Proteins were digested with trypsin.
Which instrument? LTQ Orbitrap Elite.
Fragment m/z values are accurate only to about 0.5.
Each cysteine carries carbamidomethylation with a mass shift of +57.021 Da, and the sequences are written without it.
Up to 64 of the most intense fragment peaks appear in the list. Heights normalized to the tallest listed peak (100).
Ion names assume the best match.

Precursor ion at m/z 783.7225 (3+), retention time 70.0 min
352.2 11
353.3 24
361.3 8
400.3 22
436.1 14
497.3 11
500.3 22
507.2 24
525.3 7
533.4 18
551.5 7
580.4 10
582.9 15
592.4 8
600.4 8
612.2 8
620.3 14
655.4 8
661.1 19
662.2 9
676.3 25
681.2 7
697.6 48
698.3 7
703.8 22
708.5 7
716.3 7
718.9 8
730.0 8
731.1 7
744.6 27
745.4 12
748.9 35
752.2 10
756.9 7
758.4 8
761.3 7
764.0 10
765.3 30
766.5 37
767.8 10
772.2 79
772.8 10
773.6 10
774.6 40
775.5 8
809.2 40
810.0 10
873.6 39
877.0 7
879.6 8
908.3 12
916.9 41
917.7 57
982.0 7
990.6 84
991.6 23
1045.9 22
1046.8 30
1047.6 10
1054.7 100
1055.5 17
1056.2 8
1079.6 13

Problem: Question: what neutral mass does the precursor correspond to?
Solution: It comes to 2348.146 Da, via (m/z − 1.00728) × 3.

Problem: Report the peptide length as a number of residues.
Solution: 19 residues.

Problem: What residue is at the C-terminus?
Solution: R = arginine.

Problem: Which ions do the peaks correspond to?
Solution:
y17++	1054.7
y16++	990.6
y15++	916.9
y13++	809.2
y14++	873.6
y12++	744.6
y11++	676.3
b3-NH3	353.3
b4-NH3 or b8++	500.3
y7++	400.3
y9++	533.4
y10++ or y14+++	582.9
b3-H2O	352.2
y5	655.4
b6-NH3	716.3

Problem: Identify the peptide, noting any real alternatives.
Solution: QIQFSEEHWVHESGRPVQR 99%

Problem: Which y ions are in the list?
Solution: y5, y7, y9, y11, y12, y13, y14, y15, y16 and y17.

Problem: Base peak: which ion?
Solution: The ion at m/z 1054.7 is y17++, corresponding to the last 17 residues (QFSEEHWVHESGRPVQR), charge 2+.

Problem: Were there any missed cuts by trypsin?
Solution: No site was missed.